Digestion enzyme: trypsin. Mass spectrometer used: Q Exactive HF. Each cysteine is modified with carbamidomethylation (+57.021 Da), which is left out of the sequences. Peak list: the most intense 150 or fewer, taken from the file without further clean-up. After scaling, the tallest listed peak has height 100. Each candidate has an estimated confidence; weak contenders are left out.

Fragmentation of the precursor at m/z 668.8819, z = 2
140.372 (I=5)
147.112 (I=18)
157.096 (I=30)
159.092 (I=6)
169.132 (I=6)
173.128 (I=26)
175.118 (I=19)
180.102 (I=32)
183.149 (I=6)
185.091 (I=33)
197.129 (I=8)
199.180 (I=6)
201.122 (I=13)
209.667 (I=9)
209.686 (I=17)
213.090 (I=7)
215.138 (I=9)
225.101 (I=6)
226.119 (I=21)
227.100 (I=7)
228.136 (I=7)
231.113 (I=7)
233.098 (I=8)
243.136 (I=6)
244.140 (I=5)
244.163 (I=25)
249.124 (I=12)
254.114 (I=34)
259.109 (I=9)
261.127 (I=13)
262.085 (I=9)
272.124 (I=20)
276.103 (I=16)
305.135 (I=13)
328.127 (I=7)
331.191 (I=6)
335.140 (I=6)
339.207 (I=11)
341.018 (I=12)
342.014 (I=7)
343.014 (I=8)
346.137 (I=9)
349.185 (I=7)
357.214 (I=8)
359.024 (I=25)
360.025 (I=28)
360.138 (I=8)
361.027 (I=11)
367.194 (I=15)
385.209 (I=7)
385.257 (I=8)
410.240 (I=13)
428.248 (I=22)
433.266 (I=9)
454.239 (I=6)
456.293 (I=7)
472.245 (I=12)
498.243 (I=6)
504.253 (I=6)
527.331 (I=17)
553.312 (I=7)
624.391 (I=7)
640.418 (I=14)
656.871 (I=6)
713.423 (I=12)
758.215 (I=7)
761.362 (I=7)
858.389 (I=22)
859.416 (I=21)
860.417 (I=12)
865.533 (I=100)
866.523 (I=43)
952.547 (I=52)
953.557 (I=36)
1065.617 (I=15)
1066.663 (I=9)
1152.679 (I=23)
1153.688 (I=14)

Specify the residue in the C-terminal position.
R, arginine.

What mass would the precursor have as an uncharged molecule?
The neutral mass is 1335.749 Da, from (m/z − 1.00728) × 2.

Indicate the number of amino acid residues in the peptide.
Peptide length = 13 residues.

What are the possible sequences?
SPSLSPQLAAPIR - firm, 99%

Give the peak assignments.
865.533 is y8; 952.547 is y9; 953.557 is y9 isotope; 254.114 is b3-H2O; 185.091 is b2; 157.096 is a2; 1152.679 is y11; 272.124 is b3; 175.118 is y1; 527.331 is y5; 367.194 is b4-H2O; 640.418 is y6; 1153.688 is y11 isotope; 410.240 is internal PQLA; 472.245 is b5; 433.266 is y8 2+; 357.214 is a4; 385.257 is y3; 385.209 is b4; 456.293 is y4; 454.239 is b5-H2O

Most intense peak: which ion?
It is y8 at m/z 865.533: the last 8 residues (PQLAAPIR), charge 1+.

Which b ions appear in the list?
b2, b3, b4 and b5.